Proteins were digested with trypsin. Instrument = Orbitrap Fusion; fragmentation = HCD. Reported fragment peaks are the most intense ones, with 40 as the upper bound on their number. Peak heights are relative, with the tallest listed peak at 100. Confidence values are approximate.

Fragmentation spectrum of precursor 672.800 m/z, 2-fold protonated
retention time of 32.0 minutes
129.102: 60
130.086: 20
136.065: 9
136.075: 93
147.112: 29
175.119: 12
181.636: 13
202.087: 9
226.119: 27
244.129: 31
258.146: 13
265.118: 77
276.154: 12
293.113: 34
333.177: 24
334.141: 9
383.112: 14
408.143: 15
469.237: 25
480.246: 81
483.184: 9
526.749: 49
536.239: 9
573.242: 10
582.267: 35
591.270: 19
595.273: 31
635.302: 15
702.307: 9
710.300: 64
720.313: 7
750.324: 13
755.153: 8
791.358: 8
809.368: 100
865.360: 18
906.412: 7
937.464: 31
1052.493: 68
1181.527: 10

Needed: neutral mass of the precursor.
In daltons, 1343.585, from (m/z − 1.00728) × 2.

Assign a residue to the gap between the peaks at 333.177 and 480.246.
The distance between the peaks is 147.069, which fits the residue mass of phenylalanine (F), 147.068.

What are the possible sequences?
YEDKVDDFGEK, 0.99

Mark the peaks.
129.102	y1-18
130.086	y1-17
136.075	Imm-Y
147.112	y1
244.129	int(DK)
258.146	y2-18
265.118	a2
276.154	y2
293.113	b2
333.177	y3
334.141	int(FGE)
408.143	b3
469.237	y8^2+
480.246	y4
526.749	y9^2+
536.239	b4
582.267	y10-18^2+
591.270	y10^2+
595.273	y5
635.302	b5
710.300	y6
750.324	b6
791.358	y7-18
809.368	y7
865.360	b7
937.464	y8
1052.493	y9
1181.527	y10

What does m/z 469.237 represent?
m/z 469.237, ion y8^2+, the last 8 residues (KVDDFGEK), charge 2+.

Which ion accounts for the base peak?
For m/z 809.368, the assignment is y7: the last 7 residues (VDDFGEK), charge 1+.

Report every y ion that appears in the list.
y1, y2, y3, y4, y5, y6, y7, y8, y9 and y10.